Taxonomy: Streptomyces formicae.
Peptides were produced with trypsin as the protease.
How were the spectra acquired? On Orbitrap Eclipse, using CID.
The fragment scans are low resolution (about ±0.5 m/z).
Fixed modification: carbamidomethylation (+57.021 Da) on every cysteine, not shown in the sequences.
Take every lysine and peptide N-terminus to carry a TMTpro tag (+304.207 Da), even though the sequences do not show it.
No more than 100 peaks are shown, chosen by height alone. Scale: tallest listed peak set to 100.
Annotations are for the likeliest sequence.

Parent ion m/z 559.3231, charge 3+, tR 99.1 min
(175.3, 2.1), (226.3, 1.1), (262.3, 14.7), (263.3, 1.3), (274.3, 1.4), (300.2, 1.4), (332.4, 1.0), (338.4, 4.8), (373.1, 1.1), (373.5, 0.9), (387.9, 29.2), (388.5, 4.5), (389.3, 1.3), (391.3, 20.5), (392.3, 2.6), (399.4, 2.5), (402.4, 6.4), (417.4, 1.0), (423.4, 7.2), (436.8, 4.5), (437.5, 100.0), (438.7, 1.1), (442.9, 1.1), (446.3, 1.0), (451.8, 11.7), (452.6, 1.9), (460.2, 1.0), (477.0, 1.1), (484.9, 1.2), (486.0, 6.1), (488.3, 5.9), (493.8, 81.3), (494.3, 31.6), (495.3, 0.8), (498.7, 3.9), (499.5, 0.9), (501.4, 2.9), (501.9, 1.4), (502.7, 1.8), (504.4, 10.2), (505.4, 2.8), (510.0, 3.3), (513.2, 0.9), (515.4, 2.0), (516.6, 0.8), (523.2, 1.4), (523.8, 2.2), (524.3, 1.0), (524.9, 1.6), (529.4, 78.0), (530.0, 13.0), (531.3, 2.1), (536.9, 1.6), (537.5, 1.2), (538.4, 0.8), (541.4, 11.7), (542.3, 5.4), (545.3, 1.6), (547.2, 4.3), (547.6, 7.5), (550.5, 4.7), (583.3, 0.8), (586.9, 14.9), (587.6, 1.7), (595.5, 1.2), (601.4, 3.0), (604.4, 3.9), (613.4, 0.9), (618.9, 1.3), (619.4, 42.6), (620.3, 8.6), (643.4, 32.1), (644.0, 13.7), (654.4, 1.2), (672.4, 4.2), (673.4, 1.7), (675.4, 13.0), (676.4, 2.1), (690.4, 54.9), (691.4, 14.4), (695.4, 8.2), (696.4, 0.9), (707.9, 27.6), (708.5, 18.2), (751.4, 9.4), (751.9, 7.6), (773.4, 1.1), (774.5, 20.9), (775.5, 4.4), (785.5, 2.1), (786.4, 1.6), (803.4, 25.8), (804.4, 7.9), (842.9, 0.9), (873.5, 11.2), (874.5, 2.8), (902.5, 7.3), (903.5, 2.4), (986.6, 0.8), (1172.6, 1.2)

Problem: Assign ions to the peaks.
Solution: [(175.3, "y1"), (262.3, "y2"), (391.3, "y3"), (504.4, "y4"), (619.4, "y5"), (690.4, "y6"), (803.4, "y7"), (402.4, "y7 2+"), (902.5, "y8"), (451.8, "y8 2+"), (501.4, "y9 2+"), (505.4, "b2"), (604.4, "b3"), (675.4, "b4"), (774.5, "b5"), (387.9, "b5 2+"), (873.5, "b6"), (437.5, "b6 2+"), (493.8, "b7 2+"), (529.4, "b8 2+"), (643.4, "b10 2+"), (707.9, "b11 2+"), (751.4, "b12 2+"), (601.4, "y5-H2O"), (672.4, "y6-H2O"), (785.5, "y7-H2O"), (392.3, "y3 isotope"), (620.3, "y5 isotope"), (673.4, "y6-H2O isotope"), (676.4, "b4 isotope"), (691.4, "y6 isotope"), (775.5, "b5 isotope"), (804.4, "y7 isotope"), (874.5, "b6 isotope"), (903.5, "y8 isotope")]

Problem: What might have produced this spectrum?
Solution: EAVAVVLADLESR
Estimated probability: 99%

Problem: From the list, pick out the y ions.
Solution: y1, y2, y3, y4, y5, y6, y7, y8 and y9.